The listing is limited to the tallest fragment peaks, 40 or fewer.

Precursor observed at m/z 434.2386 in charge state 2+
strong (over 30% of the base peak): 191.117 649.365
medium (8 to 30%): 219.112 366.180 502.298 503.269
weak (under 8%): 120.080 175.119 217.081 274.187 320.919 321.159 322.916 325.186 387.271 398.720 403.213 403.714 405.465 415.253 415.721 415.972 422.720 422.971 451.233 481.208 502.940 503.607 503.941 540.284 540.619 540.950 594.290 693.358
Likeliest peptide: AFFDIVR, firm
Monoisotopic mass: 866.4650 Da | Mass error: -2.8 ppm
Annotation: 120.08: imm. F; 175.12: y1; 191.12: a2; 219.11: b2; 274.19: y2; 325.19: y5²⁺; 366.18: b3; 387.27: y3; 398.72: y6²⁺; 481.21: b4; 502.30: y4; 594.29: b5; 649.37: y5; 693.36: b6

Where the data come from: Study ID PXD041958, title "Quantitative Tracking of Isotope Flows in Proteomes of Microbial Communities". Conditions of this sample: organism: acid mine drainage microbial community; material: biofilm; time: time point 0; setting: laboratory bioreactor, 40 °C, aerobic. Digest: trypsin. The instrument in this experiment was LTQ Orbitrap Velos; ions were fragmented by CID.